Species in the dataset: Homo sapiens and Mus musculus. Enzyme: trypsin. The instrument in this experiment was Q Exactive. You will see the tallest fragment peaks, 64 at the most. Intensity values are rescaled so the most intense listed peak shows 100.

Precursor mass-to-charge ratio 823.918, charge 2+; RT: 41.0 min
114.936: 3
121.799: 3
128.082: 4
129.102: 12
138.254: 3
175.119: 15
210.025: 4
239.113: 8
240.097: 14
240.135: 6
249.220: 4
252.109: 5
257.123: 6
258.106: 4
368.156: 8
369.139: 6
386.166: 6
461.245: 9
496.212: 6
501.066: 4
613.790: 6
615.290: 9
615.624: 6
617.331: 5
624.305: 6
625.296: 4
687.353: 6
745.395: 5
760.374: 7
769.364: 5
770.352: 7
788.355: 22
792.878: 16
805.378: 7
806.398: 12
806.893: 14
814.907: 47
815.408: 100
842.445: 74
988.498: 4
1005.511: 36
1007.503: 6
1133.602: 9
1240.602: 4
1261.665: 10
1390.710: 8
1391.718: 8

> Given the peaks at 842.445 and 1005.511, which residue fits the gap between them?
The gap is 163.066, which matches tyrosine (Y), residue mass 163.063.

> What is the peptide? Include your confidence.
- QQEQKYPQGVASQR, 99%

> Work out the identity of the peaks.
y1 at 175.119; b2-H2O at 239.113; b2-NH3 at 240.097; b2 at 257.123; internal QE at 258.106; b3-H2O at 368.156; b3-NH3 at 369.139; b3 at 386.166; y4 at 461.245; b4-H2O at 496.212; y6 at 617.331; b5-H2O at 624.305; b5-NH3 at 625.296; y7 at 745.395; b6-NH3 at 788.355; b6 at 805.378; precursor-H2O++ at 814.907; precursor-NH3++ at 815.408; y8 at 842.445; y9 at 1005.511; y10 at 1133.602; b11-NH3 at 1240.602; y11 at 1261.665; y12 at 1390.710; y12 13C at 1391.718

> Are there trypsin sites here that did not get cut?
1 missed: after K5.

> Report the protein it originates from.
Insulin-like growth factor 2 mRNA-binding protein 2 (IGF2BP2, Q9Y6M1, Homo sapiens), residues 584 to 597.

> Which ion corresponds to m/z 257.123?
Ion: b2. m/z: 257.123. Corresponds to the first 2 residues (QQ), charge 1+.